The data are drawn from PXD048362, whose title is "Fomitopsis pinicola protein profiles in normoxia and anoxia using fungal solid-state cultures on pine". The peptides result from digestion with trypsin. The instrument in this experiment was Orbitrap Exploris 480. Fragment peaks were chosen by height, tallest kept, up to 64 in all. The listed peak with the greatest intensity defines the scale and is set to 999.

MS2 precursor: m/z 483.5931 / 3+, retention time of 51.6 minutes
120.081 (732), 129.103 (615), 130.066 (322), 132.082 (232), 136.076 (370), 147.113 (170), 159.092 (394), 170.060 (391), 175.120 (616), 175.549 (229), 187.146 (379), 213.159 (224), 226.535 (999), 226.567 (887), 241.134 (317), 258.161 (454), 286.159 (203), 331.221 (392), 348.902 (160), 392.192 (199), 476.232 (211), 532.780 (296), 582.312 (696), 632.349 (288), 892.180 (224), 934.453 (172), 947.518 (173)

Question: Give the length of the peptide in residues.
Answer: Peptide length = 11 residues.

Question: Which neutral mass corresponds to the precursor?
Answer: Subtract 1.00728 from the m/z and multiply the result by 3: 1447.757 Da.

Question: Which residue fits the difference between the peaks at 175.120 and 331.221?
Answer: Delta = 156.101; match: arginine (R) (residue mass 156.101).

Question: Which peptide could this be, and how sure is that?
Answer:
1. WVVIVYENDRR: 99%

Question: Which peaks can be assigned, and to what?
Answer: [(136.08, "Y immonium"), (159.09, "W immonium"), (175.12, "y1"), (258.16, "a2"), (286.16, "b2"), (331.22, "y2"), (476.23, "y7^2"), (532.78, "y8^2"), (582.31, "y9^2")]

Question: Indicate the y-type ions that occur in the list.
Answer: y1, y2, y7, y8 and y9.

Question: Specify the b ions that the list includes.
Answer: b2.

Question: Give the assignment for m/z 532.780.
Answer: m/z 532.780 represents y8^2, namely the last 8 residues (IVYENDRR), charge 2+.